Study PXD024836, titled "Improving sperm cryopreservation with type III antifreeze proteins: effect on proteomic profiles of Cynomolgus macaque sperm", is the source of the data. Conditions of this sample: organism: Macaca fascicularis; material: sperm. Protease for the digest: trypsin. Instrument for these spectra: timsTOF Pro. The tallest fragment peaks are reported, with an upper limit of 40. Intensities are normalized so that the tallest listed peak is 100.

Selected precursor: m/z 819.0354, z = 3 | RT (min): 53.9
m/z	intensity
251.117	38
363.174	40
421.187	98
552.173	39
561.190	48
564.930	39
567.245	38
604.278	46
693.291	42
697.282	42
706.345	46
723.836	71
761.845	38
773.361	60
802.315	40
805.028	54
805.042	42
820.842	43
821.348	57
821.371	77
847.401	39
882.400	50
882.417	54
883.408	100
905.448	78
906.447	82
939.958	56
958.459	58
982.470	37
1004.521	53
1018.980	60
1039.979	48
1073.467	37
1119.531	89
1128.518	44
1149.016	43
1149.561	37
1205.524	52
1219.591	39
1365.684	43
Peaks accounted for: 958.459 (y9), 1073.467 (y10 +D), 723.836 (y13^2 +K(+43.01)AM), 773.361 (y14^2 +V), 882.417 (y16^2 +AF), 982.470 (y18^2 +SL), 1039.979 (y19^2 +D), 1149.016 (y21^2 +SM), 561.190 (b6-H2O)
Top candidate: SASMDSLAFVK(+43.01)AMDDSSVTGHQK - very low